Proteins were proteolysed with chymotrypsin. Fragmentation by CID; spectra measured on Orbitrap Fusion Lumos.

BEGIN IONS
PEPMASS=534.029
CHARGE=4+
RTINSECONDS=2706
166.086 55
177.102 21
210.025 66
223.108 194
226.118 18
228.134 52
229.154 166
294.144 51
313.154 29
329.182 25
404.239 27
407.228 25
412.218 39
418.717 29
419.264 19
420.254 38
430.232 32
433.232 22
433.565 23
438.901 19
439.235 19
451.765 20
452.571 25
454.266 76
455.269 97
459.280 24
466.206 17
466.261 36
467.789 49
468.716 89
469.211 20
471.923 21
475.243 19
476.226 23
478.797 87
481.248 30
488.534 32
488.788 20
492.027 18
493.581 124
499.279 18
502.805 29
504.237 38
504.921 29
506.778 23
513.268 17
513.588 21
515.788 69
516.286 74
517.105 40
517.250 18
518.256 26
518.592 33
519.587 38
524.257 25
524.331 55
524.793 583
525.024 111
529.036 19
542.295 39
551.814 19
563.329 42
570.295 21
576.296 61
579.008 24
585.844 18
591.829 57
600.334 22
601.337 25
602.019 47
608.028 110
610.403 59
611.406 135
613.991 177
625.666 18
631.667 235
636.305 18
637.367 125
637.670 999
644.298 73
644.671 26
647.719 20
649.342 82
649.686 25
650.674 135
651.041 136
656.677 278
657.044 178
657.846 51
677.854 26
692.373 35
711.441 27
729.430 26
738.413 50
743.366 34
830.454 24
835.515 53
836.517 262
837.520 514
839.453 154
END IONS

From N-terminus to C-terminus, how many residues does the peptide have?
Number of residues: 21.

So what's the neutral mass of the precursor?
Applying (m/z − 1.00728) × 4 yields 2132.087 Da.

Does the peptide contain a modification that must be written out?
Yes. What should be reported: carbamidomethylation on C2.

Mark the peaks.
166.086 y(1)+; 223.108 y(2)+; 294.144 y(3)+; 407.228 y(4)+; 418.717 y(8)++; 433.232 b(13)+++; 433.565 b(13)+++ M+1; 476.226 y(9)++; 481.248 b(15)+++; 506.778 b(10)++; 516.286 y(15)+++; 517.250 y(10)-NH3++; 524.257 b(16)+++; 542.295 b(11)++; 563.329 y(5)+; 576.296 b(17)+++; 591.829 b(12)++; 613.991 b(18)+++; 637.670 b(19)+++; 649.342 b(13)++; 656.677 b(20)+++; 677.854 b(14)++; 692.373 y(6)+

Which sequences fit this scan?
1. AC(cam)RAGAARVVAVDGSERIAGF (prob. 0.99)

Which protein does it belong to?
type I protein arginine methyltransferase (CHLRE_16g685900v5, A0A2K3CUR3), residues 344 to 364.

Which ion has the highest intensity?
Peak at m/z 637.670, assigned b(19)+++: the first 19 residues (ACRAGAARVVAVDGSERIA), charge 3+.

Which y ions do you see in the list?
y1, y2, y3, y4, y5, y6, y8, y9 and y15.

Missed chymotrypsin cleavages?
No, none.